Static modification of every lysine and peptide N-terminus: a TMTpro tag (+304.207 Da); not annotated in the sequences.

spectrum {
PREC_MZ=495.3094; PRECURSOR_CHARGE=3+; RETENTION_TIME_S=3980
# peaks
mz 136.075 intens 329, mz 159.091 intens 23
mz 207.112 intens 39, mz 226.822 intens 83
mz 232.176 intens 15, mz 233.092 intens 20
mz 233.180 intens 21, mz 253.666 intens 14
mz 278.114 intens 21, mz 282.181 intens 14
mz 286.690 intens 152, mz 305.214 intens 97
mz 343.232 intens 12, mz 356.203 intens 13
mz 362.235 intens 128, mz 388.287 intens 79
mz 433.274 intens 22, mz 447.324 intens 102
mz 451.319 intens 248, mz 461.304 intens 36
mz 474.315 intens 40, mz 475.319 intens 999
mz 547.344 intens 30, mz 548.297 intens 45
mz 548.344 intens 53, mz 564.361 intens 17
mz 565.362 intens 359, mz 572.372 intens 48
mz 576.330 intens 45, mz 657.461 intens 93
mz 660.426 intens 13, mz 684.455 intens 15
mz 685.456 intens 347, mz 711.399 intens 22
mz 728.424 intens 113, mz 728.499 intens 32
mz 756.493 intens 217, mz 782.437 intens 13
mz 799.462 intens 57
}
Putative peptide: GLPLAYNK
How sure: 99%
Formula: C57[13C]14H116N12[15N]4O17
Mass error: +0.6 ppm
Share of listed intensity explained: 81%
Measured neutral mass: 1482.906 Da
Peak assignments:
m/z 136.08: Y immonium
m/z 278.11: YN internal
m/z 282.18: PLA internal
m/z 305.21: tag ion
m/z 356.20: y3-NH3++
m/z 362.24: b1
m/z 447.32: a2
m/z 451.32: y1
m/z 475.32: b2
m/z 565.36: y2
m/z 572.37: b3
m/z 657.46: a4
m/z 685.46: b4
m/z 711.40: y3-NH3
m/z 728.42: y3
m/z 728.50: a5
m/z 756.49: b5
m/z 782.44: y4-NH3
m/z 799.46: y4

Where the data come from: Peptides were produced with trypsin as the protease. What were the spectra measured on? Orbitrap Fusion Lumos.